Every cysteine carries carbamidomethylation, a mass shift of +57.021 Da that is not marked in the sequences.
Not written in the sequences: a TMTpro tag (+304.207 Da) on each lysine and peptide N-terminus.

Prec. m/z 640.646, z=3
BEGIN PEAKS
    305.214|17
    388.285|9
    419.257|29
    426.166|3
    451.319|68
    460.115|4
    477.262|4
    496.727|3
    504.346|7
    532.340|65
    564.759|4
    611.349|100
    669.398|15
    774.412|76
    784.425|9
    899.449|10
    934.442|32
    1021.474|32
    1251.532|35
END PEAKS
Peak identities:
305.214: intact tag
419.257: b1
451.319: y1
504.346: a2
532.340: b2
564.759: b7-H2O^2
611.349: y2
669.398: b3
774.412: y3
784.425: b4
899.449: b5
934.442: y4
1021.474: y5
1251.532: y7
Match: NLHDDSCYCK, firm, 99%
Modifications: only the fixed ones | Bonds covered: 9 of 9 | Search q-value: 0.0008 | Order taken from the database: none

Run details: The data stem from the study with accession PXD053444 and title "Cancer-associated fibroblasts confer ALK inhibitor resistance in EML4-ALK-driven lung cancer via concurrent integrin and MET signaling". The sample analysed here came from Homo sapiens. Sample details: run type: fraction series; extract: whole proteome (no phospho-enrichment); tmt channels: vehicle (DMSO) or ALK inhibitor (AL1), monoculture or coculture with fibroblasts, 4 replicates each; fraction: 11. The digest was prepared with trypsin. The mass spectrometer used for acquisition was Q Exactive.